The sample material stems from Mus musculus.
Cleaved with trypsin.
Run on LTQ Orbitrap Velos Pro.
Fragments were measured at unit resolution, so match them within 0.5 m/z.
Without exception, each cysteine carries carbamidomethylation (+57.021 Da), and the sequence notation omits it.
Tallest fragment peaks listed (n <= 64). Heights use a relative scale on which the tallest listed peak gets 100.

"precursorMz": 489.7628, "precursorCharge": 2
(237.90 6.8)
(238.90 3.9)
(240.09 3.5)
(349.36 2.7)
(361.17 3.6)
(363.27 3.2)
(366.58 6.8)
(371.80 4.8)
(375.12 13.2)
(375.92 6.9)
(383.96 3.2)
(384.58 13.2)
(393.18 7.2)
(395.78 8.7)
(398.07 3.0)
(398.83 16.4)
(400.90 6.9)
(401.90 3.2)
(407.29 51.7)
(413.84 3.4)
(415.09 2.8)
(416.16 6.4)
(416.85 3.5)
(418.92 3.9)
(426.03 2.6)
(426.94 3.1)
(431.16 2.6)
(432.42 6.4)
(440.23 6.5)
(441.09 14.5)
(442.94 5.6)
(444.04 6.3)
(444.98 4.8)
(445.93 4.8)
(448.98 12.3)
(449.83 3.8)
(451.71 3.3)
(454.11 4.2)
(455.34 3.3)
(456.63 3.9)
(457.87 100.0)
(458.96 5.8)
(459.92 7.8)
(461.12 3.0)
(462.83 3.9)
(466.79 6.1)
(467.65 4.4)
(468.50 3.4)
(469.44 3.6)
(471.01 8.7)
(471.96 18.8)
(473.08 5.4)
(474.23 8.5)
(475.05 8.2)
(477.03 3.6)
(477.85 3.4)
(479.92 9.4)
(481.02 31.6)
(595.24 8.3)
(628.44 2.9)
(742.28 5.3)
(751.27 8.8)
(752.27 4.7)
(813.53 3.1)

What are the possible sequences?
VKRPM(ox)NAF (98%)

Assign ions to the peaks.
407.29 [b_7^2+] | 481.02 [parent-H2O^2+] | 595.24 [y_5] | 628.44 [b_5] | 742.28 [b_6] | 751.27 [y_6] | 752.27 [y_6 M+1] | 813.53 [b_7]